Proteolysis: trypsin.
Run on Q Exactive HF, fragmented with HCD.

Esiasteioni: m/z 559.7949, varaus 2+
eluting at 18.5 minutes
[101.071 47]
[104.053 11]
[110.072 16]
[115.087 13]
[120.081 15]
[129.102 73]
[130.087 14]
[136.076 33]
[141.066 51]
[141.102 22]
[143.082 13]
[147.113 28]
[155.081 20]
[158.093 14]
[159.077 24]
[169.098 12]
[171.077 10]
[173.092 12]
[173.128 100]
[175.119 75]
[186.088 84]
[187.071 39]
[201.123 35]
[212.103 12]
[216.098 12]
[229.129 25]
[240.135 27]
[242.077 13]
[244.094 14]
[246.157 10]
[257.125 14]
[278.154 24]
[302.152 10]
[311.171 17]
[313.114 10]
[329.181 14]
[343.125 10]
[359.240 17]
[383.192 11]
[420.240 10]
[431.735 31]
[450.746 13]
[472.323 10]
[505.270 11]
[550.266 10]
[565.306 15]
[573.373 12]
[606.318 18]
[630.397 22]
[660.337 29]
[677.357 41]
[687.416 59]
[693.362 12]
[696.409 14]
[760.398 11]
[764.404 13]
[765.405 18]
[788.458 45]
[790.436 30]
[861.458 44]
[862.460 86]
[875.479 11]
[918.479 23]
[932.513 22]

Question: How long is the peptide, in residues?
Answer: It contains 12 residues.

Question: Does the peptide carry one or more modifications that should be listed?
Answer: Modifications to report: none.

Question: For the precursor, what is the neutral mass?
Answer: The calculation (m/z − 1.00728) × 2 returns 1117.575 Da.

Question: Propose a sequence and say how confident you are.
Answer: ADGSTGGTILAR (99%)

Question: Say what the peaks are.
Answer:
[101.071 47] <n/a>
[104.053 11] <n/a>
[110.072 16] <n/a>
[115.087 13] <n/a>
[120.081 15] <n/a>
[129.102 73] <n/a>
[130.087 14] <n/a>
[136.076 33] <n/a>
[141.066 51] <n/a>
[141.102 22] <n/a>
[143.082 13] <n/a>
[147.113 28] <n/a>
[155.081 20] <n/a>
[158.093 14] <y1-NH3>
[159.077 24] <a2>
[169.098 12] <n/a>
[171.077 10] <n/a>
[173.092 12] <n/a>
[173.128 100] <n/a>
[175.119 75] <y1>
[186.088 84] <n/a>
[187.071 39] <b2>
[201.123 35] <n/a>
[212.103 12] <n/a>
[216.098 12] <a3>
[229.129 25] <y2-NH3>
[240.135 27] <n/a>
[242.077 13] <n/a>
[244.094 14] <b3>
[246.157 10] <y2>
[257.125 14] <n/a>
[278.154 24] <n/a>
[302.152 10] <n/a>
[311.171 17] <n/a>
[313.114 10] <b4-H2O>
[329.181 14] <GGTI internal>
[343.125 10] <n/a>
[359.240 17] <y3>
[383.192 11] <n/a>
[420.240 10] <n/a>
[431.735 31] <n/a>
[450.746 13] <n/a>
[472.323 10] <y4>
[505.270 11] <n/a>
[550.266 10] <n/a>
[565.306 15] <n/a>
[573.373 12] <y5>
[606.318 18] <n/a>
[630.397 22] <y6>
[660.337 29] <n/a>
[677.357 41] <n/a>
[687.416 59] <y7>
[693.362 12] <n/a>
[696.409 14] <n/a>
[760.398 11] <n/a>
[764.404 13] <n/a>
[765.405 18] <n/a>
[788.458 45] <y8>
[790.436 30] <n/a>
[861.458 44] <n/a>
[862.460 86] <n/a>
[875.479 11] <n/a>
[918.479 23] <n/a>
[932.513 22] <y10>

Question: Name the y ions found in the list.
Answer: y1, y2, y3, y4, y5, y6, y7, y8 and y10.

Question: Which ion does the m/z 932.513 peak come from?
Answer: m/z 932.513 is assigned as y10, that is, the last 10 residues (GSTGGTILAR), charge 1+.